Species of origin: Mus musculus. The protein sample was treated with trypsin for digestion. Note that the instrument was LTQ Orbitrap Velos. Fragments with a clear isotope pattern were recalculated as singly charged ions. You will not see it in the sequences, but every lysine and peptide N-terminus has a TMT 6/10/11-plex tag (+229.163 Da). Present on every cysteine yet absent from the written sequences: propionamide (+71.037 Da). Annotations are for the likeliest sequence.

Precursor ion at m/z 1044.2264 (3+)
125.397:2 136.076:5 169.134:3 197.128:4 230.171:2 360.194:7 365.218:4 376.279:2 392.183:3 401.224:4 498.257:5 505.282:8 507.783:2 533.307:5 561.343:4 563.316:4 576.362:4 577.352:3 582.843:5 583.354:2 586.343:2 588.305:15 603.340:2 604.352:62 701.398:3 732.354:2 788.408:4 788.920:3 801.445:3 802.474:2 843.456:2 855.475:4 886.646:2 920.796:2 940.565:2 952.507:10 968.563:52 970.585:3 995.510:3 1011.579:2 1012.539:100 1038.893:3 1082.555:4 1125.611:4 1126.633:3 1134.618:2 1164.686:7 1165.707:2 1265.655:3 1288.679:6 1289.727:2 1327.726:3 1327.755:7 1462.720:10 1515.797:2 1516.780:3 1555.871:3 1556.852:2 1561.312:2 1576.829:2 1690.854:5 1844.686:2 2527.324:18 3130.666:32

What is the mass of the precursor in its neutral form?
That works out to 3129.657 Da: (m/z − 1.00728) × 3.

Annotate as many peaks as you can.
- y1 +K, 376.279
- y3 +NS, 577.352
- y5 +HS, 801.445
- y5^2, 401.224
- y7 +PN, 1012.539
- y8 +I, 1125.611
- y8^2, 563.316
- y9 +Y, 1288.679
- y10 +C, 1462.720
- y11^2 +L, 788.408
- y12 +D, 1690.854
- y20, 2527.324
- b3 +SST, 505.282
- b4 +V, 604.352
- b5 +P, 701.398
- b7 +PG, 855.475
- b8 +L, 968.563
- b10 +PV, 1164.686
- b11 +Y, 1327.755
- b13 +LD, 1555.871
- y7-NH3, 995.510
- y7-NH3^2, 498.257
- b4-H2O, 586.343
- a8, 940.565
- precursor, 3130.666
- int(VP-CO), 169.134
- int(VP), 197.128
- int(PVY), 360.194
- int(PPGL), 365.218
- int(YLD), 392.183
- int(PPGLPV), 561.343
- int(PVYLD), 588.305
- immonium Y, 136.076
- cleaved tag, 230.171

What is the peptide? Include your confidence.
{"SSTVPPGLPVYLDLCYIPNHSNSK": "99%"}

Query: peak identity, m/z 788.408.
The ion y11^2 gives the peak at m/z 788.408; it corresponds to the last 11 residues (LCYIPNHSNSK), charge 2+.

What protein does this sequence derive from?
Microtubule-associated protein 1B (Map1b, P14873), residues 2343 to 2366.

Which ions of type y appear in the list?
y1, y3, y5, y7, y8, y9, y10, y11, y12 and y20.